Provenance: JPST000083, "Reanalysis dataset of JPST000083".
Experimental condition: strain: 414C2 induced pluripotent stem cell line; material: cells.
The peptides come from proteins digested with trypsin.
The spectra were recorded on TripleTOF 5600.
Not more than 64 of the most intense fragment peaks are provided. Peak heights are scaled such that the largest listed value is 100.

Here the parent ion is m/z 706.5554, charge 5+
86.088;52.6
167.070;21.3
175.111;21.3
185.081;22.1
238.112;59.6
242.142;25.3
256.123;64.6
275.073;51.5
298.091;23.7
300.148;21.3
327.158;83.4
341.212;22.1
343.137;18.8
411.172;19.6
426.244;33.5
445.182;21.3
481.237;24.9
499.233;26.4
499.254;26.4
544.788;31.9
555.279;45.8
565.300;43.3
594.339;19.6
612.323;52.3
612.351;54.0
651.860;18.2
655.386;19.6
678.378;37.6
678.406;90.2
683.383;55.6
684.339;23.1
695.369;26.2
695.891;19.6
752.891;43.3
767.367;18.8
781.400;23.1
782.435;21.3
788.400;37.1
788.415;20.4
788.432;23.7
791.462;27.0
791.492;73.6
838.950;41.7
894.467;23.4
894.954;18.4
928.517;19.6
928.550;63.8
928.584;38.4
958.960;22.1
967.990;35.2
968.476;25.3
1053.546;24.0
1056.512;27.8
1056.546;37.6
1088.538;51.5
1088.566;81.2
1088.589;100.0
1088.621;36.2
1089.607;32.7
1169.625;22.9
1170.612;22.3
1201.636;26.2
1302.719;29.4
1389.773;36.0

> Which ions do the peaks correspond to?
565.300 [y4] | 678.406 [y5 +L] | 791.492 [y6 +I] | 928.550 [y7 +H] | 1088.566 [y8 +C[+57.0215]] | 544.788 [y8^2] | 1201.636 [y9 +I] | 1302.719 [y10 +T] | 651.860 [y10^2] | 695.369 [y11^2 +S] | 752.891 [y12^2 +D] | 788.400 [y13^2 +A] | 1088.538 [y19^2] | 499.254 [b6] | 612.323 [b7 +I] | 683.383 [b8 +A] | 782.435 [b9 +V] | 1056.512 [b11 +C[+57.0215]N] | 958.960 [y16-H2O^2] | 481.237 [b6-H2O] | 555.279 [internal-PSAAVE]

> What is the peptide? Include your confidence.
{"AAGELGIAVC[+57.0215]NIPSAAVEETADSTIC[+57.0215]HILNLYR": "almost certain, 99%"}

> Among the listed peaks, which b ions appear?
b6, b7, b8, b9 and b11.

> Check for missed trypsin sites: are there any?
No site was missed.

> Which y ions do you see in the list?
y4, y5, y6, y7, y8, y9, y10, y11, y12, y13 and y19.

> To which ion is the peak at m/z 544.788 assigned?
m/z 544.788 corresponds to y8^2, i.e. the last 8 residues (CHILNLYR), charge 2+.